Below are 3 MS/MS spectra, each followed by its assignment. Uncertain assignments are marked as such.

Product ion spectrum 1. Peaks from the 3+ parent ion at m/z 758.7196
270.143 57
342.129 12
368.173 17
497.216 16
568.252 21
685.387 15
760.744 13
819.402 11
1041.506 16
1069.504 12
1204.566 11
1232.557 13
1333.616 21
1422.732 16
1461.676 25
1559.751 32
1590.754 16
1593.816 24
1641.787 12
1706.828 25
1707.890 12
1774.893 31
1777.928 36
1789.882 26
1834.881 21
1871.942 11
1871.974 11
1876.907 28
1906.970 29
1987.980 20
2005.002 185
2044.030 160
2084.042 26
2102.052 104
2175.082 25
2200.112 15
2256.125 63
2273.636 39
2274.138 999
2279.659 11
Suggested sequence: no reliable match

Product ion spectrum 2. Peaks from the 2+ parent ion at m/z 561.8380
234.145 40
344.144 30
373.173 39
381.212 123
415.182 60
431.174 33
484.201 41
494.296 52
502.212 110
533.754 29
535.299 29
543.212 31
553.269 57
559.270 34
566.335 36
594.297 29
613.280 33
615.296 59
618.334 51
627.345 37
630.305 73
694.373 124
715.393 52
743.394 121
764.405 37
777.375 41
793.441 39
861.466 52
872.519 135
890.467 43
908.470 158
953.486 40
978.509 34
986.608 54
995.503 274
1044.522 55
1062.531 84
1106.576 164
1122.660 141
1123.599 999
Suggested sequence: HLANVTQLVK (70%)
Fragment assignments:
- y8, 872.52
- b5, 535.30
- b7, 764.41
- b6-H2O, 618.33
- precursor, 1122.66

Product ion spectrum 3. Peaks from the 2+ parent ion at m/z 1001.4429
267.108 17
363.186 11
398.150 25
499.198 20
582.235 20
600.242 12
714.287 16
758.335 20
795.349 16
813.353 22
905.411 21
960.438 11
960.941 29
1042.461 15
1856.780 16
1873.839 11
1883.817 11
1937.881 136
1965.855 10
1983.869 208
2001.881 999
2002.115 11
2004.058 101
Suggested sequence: EHMTTNVFHFTFM[+15.9949]SEK (90%)
Intensity explained: 69% | Cleavages seen: 10 of 15
Fragment assignments:
- y3, 363.19
- y6, 758.34
- y7, 905.41
- y8, 1042.46
- b2, 267.11
- b3, 398.15
- b4, 499.20
- b5, 600.24
- b6, 714.29
- b7, 813.35
- b5-H2O, 582.24
- b7-H2O, 795.35
- precursor, 2001.88

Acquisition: Species of origin: Mus musculus. The digest was prepared with trypsin. Spectrometer: timsTOF Pro. Where isotope peaks gave a fragment's charge, it was converted to its singly charged m/z.